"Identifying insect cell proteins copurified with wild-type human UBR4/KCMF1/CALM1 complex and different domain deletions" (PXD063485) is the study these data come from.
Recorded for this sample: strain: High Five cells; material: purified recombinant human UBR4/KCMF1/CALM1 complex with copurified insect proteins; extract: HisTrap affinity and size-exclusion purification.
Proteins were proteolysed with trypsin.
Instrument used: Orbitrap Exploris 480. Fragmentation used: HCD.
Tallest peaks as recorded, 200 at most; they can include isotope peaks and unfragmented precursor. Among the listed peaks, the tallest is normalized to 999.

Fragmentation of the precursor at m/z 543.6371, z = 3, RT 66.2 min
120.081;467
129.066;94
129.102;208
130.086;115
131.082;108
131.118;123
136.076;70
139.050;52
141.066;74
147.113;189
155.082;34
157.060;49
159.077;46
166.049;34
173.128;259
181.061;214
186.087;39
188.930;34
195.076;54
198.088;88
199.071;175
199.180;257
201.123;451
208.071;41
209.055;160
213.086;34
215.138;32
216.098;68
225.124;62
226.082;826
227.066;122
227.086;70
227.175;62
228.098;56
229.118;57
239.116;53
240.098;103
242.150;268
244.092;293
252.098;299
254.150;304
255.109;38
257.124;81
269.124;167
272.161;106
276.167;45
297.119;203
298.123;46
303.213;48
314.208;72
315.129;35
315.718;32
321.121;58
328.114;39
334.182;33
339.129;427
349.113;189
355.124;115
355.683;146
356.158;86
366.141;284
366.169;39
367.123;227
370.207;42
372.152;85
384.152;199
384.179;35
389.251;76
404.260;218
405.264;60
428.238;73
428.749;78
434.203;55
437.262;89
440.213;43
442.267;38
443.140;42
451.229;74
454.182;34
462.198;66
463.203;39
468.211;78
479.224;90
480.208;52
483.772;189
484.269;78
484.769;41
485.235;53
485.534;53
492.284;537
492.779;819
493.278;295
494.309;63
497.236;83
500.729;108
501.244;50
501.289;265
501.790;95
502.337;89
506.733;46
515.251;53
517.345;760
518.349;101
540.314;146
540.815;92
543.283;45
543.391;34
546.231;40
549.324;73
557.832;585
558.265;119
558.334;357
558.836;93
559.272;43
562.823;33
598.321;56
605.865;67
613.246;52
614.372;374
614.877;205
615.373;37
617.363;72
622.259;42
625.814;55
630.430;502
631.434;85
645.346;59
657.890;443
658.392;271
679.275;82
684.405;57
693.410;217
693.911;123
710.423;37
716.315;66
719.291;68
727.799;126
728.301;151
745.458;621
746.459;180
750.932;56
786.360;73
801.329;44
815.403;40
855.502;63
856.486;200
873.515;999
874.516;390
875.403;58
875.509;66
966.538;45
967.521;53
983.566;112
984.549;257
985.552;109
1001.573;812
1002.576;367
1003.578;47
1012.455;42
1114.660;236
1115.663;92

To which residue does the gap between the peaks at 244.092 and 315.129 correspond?
The spacing comes out at 71.037. That corresponds to alanine (A), residue mass 71.037.

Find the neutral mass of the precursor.
First m/z − 1.00728, then × 3: 1627.889 Da.

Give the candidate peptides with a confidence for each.
ENASLIQQDILTRK, probability 99%

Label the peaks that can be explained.
y1-H2O (129.102); y1-NH3 (130.086); internal-AS-CO (131.082); internal-AS-H2O (141.066); y1 (147.113); internal-AS (159.077); internal-SL-CO (173.128); internal-NA (186.087); internal-LI-CO (199.180); internal-SL (201.123); internal-LT (215.138); a2 (216.098); b2-H2O (226.082); b2-NH3 (227.066); b2-H2O isotope (227.086); internal-LI (227.175); internal-DI (229.118); internal-IQ (242.150); b2 (244.092); internal-ASL-H2O (254.150); internal-QQ (257.124); internal-ASL (272.161); b3-H2O (297.119); b3-H2O isotope (298.123); y2 (303.213); internal-SLI (314.208); b3 (315.129); y5++ (315.718); internal-IQQ (370.207); internal-QQD (372.152); b4-H2O (384.152); y3 (404.260); y3 isotope (405.264); y7-NH3++ (428.749); y7++ (437.262); internal-SLIQ (442.267); internal-IQQD (485.235); y8-H2O++ (492.284); y8-NH3++ (492.779); y8-NH3++ isotope (493.278); b5-H2O (497.236); y8++ (501.289); y8++ isotope (501.790); b5 (515.251); y4 (517.345); y4 isotope (518.349); y9-NH3++ (549.324); y9++ (557.832); y9++ isotope (558.334); y9++ 2nd isotope (558.836); y10-NH3++ (605.865); y10++ (614.372); y10++ isotope (614.877); y10++ 2nd isotope (615.373); y5 (630.430); y5 isotope (631.434); y11++ (657.890); y11++ isotope (658.392); y12-H2O++ (684.405); y12++ (693.410); y12++ isotope (693.911); y6 (745.458); y6 isotope (746.459); y7-H2O (855.502); y7-NH3 (856.486); y7 (873.515); y7 isotope (874.516); y8-H2O (983.566); y8-NH3 (984.549); y8-NH3 isotope (985.552); y8 (1001.573); y8 isotope (1002.576); y8 2nd isotope (1003.578); y9 (1114.660); y9 isotope (1115.663)

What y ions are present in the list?
y1, y2, y3, y4, y5, y6, y7, y8, y9, y10, y11 and y12.

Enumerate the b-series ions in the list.
b2, b3 and b5.